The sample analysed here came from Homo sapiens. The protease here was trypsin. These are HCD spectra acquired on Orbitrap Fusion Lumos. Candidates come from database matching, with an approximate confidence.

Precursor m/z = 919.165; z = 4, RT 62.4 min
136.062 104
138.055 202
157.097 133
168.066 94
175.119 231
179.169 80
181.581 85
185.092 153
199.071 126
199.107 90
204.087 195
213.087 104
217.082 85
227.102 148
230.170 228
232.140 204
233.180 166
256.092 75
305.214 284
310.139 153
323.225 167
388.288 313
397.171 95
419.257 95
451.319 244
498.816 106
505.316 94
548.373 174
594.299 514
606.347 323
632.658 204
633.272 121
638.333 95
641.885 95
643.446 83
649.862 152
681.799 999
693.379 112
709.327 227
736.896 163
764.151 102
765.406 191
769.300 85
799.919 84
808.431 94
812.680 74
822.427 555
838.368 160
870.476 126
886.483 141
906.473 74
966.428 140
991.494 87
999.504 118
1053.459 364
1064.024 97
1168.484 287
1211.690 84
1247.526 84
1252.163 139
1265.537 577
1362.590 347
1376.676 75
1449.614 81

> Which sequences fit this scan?
(+304.21)-NK(+304.21)GTSDSSSGNVS(+79.97)EGESPPDSQEDSFQGR (confidence 98%)

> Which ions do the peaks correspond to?
y12^2 681.799 | y11 1265.537 | b11^2 822.427 | y5 594.299 | y9 1053.459 | y12 1362.590 | b6^2 606.347 | y10 1168.484 | intact tag 305.214 | y1 175.119 | y6 709.327 | y2 232.140 | b10^2 765.406 | b9^2 736.896 | y7 838.368 | int. PPD 310.139 | int. SP 185.092 | b7^2 649.862 | y8 966.428 | int. SP-28 157.097 | int. ES-18 199.071 | y11^2 633.272 | b15-98^2 999.504 | b8^2 693.379 | int. PD 213.087 | b16-98^2 1064.024 | int. SPPD 397.171 | b1 419.257 | b4^2 505.316 | int. ES 217.082 | y11-18 1247.526 | b6 1211.690 | y13 1449.614 | b13-98^2 906.473

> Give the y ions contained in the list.
y1, y2, y5, y6, y7, y8, y9, y10, y11, y12 and y13.

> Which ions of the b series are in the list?
b1, b4, b6, b7, b8, b9, b10 and b11.

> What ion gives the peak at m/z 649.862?
That's b7^2 at m/z 649.862, in other words the first 7 residues (NKGTSDS), charge 2+.